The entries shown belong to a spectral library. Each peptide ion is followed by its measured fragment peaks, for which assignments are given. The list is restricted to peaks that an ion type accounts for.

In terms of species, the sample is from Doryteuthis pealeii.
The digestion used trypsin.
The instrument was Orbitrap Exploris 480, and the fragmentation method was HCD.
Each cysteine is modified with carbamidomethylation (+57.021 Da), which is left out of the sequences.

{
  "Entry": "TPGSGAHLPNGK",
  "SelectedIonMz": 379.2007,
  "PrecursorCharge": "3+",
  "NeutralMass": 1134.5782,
  "mz": [127.087, 129.102, 130.086, 147.113, 155.082, 171.113, 199.108, 204.134, 212.103, 269.125, 318.177, 345.517, 370.173, 397.220, 398.203, 415.230, 460.241, 469.246, 507.232, 528.316],
  "relInt": [141, 999, 568, 725, 198, 331, 107, 263, 157, 122, 186, 156, 160, 154, 172, 863, 194, 243, 306, 248],
  "ion": ["PG-CO internal", "y1-H2O", "y1-NH3", "y1", "PG internal", "a2", "b2", "y2", "PN internal", "PNG internal", "y3", "y11+++", "PGSGA internal", "y8++", "y4-NH3", "y4", "y10-H2O++", "y10++", "PGSGAH internal", "y5"]
}
Posterior probability: 99%

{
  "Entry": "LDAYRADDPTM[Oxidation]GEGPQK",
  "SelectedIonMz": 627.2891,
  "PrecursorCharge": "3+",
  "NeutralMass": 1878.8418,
  "mz": [201.124, 226.119, 229.118, 258.145, 283.140, 300.155, 372.224, 429.246, 480.728, 558.288, 615.311, 698.347, 762.345, 794.374, 799.395, 805.384, 826.373, 851.888, 863.392, 883.886, 884.388, 896.446, 902.399, 920.411, 960.443, 1100.501],
  "relInt": [295, 130, 360, 70, 82, 71, 214, 503, 62, 68, 462, 339, 305, 235, 130, 144, 107, 203, 105, 95, 117, 196, 137, 999, 139, 97],
  "ion": ["a2", "PQ internal", "b2", "y2-NH3", "GPQ internal", "b3", "y3", "y4", "y9++", "y5", "y6", "y7-CH4SO", "y7", "y15-CH4SO++", "y8-CH4SO", "b7", "y15++", "y16-CH4SO++", "y8", "y16++", "y16++ M+1", "y9-CH4SO", "b8-H2O", "b8", "y9", "b10-H2O"]
}
Posterior probability: 99%

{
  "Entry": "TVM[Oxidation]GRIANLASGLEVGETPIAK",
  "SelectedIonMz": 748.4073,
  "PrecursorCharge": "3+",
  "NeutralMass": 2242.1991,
  "mz": [171.113, 173.129, 183.113, 183.149, 187.072, 200.139, 201.124, 211.144, 218.150, 243.134, 258.145, 282.181, 288.119, 387.187, 421.714, 428.287, 430.227, 486.769, 529.335, 585.309, 658.378, 697.387, 715.399, 745.404, 795.448, 814.467, 859.445, 925.498, 943.510, 972.530, 979.568, 1043.567, 1113.615, 1123.623, 1130.600, 1187.621, 1200.648],
  "relInt": [128, 681, 90, 220, 78, 116, 326, 127, 384, 132, 117, 160, 91, 132, 99, 972, 258, 220, 303, 106, 113, 78, 999, 141, 101, 615, 544, 132, 438, 214, 129, 256, 141, 144, 102, 413, 233],
  "ion": ["GL internal", "a2", "b2-H2O", "PI-CO internal", "GE internal", "y2-H2O", "b2", "PI internal", "y2", "LE internal", "SGL internal", "PIA internal", "GET internal", "SGLE internal", "b8-NH3++", "y4", "b8++", "b9++", "y5", "b12-H2O++", "y6", "y7-H2O", "y7", "b7", "b8-CH4SO", "y8", "b8", "y9-H2O", "y9", "b9", "b10-CH4SO", "b10", "y11", "b12-CH4SO", "b11", "b12", "y12"]
}
Posterior probability: 99%

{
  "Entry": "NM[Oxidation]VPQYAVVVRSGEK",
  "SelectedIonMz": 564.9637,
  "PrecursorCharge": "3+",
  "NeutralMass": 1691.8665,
  "mz": [198.087, 198.124, 226.119, 235.108, 245.059, 262.086, 297.156, 361.154, 389.182, 444.915, 460.218, 559.287, 576.309, 609.336, 609.831, 618.340, 658.355, 666.868, 675.378, 774.448, 873.514, 944.553, 1090.594, 1107.616, 1218.655, 1235.674],
  "relInt": [130, 177, 693, 129, 174, 999, 127, 125, 181, 69, 154, 105, 82, 58, 102, 66, 80, 420, 148, 379, 341, 406, 63, 701, 55, 143],
  "ion": ["b2-CH4SO", "PQ-CO internal", "PQ internal", "YA internal", "b2-NH3", "b2", "b3-CH4SO", "b3", "PQY internal", "y12+++", "PQYA internal", "precursor-NH3+++", "y5", "y11-H2O++", "y11-NH3++", "y11++", "y6-NH3", "y12++", "y6", "y7", "y8", "y9", "y10-NH3", "y10", "y11-NH3", "y11"]
}
Posterior probability: 99%